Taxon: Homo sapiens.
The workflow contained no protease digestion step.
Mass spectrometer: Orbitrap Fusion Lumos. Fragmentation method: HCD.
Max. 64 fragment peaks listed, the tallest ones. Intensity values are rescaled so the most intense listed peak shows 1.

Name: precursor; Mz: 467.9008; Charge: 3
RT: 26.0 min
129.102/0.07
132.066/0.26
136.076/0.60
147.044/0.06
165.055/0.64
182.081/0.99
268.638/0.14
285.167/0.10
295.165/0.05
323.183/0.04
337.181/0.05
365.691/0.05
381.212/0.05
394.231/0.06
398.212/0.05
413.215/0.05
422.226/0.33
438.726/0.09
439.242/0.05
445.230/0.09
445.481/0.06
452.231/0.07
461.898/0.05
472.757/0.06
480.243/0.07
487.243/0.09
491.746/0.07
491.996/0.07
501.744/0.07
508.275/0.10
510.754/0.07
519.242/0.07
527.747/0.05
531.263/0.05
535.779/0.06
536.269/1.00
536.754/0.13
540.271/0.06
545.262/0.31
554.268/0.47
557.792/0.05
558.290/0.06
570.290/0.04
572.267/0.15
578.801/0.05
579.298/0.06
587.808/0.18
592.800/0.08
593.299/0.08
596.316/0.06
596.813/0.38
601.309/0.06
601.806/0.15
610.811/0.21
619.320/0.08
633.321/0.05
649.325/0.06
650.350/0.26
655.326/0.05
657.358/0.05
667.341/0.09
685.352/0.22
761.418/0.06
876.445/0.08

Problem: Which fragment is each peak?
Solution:
mz,ion
136.076,imm Y
182.081,y1
268.638,b4++
285.167,b2
295.165,y2
381.212,b6++
394.231,a3
422.226,b3
438.726,b7++
461.898,precursor-H2O+++
501.744,b9-H2O++
508.275,a4
510.754,b9++
519.242,b4-NH3
536.269,b4
545.262,b10-H2O++
554.268,b10++
572.267,int PKDGSS
601.806,b11-H2O++
610.811,b11++
633.321,b5
761.418,b6
876.445,b7

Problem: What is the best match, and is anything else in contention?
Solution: RQHNPKDGSSLY - secure, 99%

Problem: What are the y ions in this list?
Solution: y1 and y2.

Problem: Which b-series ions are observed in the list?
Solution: b2, b3, b4, b5, b6, b7, b9, b10 and b11.